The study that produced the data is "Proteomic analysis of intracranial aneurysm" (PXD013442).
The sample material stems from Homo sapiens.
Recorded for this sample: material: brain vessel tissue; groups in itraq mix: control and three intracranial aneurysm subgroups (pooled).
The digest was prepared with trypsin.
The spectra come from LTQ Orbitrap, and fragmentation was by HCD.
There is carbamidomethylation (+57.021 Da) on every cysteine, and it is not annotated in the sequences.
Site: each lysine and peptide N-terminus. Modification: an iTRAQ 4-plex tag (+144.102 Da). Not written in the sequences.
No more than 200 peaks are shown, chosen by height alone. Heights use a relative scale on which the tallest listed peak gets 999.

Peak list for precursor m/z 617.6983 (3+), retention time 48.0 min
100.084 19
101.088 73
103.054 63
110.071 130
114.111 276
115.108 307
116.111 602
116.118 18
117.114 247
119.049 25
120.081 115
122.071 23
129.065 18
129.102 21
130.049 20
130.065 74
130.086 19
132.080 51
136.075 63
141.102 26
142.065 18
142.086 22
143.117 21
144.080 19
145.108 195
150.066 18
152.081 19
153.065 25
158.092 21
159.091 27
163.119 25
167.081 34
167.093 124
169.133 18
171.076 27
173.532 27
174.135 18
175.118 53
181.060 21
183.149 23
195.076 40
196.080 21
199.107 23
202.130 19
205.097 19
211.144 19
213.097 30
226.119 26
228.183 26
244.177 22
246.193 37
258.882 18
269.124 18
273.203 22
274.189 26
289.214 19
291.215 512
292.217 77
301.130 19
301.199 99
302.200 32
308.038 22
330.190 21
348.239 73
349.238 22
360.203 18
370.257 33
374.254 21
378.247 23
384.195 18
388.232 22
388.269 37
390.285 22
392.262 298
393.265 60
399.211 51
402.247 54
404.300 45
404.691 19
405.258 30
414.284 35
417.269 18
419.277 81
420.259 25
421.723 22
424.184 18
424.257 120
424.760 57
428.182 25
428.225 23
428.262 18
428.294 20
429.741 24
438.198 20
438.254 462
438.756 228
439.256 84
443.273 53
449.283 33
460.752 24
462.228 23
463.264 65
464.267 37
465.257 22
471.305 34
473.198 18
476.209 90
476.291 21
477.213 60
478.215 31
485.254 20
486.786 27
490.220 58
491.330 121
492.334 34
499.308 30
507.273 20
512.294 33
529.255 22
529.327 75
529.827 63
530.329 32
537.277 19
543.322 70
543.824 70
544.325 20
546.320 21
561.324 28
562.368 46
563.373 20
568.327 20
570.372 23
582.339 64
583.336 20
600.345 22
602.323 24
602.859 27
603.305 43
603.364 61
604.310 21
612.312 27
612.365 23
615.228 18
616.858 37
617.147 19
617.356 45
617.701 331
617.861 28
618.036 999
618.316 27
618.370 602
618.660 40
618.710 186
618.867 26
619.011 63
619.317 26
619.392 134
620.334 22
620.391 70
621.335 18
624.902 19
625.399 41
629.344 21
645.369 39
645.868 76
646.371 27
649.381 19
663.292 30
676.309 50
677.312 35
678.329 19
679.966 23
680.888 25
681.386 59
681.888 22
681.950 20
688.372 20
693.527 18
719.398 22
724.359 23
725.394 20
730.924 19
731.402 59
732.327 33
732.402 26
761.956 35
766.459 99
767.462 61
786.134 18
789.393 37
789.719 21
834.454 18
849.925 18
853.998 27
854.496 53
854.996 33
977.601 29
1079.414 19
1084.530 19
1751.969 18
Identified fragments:
m/z 114.111: tag reporter
m/z 115.108: tag reporter
m/z 116.111: tag reporter
m/z 116.118: tag reporter
m/z 117.114: tag reporter
m/z 120.081: imm(F)
m/z 145.108: whole tag
m/z 174.135: a1+
m/z 202.130: b1+
m/z 273.203: y1-H2O+
m/z 274.189: y1-NH3+
m/z 291.215: y1+
m/z 292.217: y1+ isotope
m/z 330.190: b2+
m/z 374.254: y2-H2O+
m/z 392.262: y2+
m/z 393.265: y2+ isotope
m/z 429.741: b5-NH3++
m/z 438.254: b5++
m/z 438.756: b5++ isotope
m/z 439.256: b5++ 2nd isotope
m/z 462.228: a3+
m/z 473.198: b3-NH3+
m/z 486.786: b6++
m/z 490.220: b3+
m/z 491.330: y3+
m/z 492.334: y3+ isotope
m/z 543.322: b7++
m/z 543.824: b7++ isotope
m/z 544.325: b7++ 2nd isotope
m/z 546.320: internal CIK
m/z 562.368: y4+
m/z 563.373: y4+ isotope
m/z 603.305: b4+
m/z 604.310: b4+ isotope
m/z 617.701: prec+++
m/z 619.392: y5+
m/z 620.391: y5+ isotope
m/z 624.902: y9++
m/z 645.369: b9++
m/z 680.888: b10++
m/z 766.459: y6+
m/z 767.462: y6+ isotope
Best candidate: GQCIKPLFGAVTK 99%
Formula: C76[13C]9H143N20[15N]3O20S | Calculated mass: 1850.0813 Da | Precursor error: -4.5 ppm | Matched intensity: 42% | Species: Homo sapiens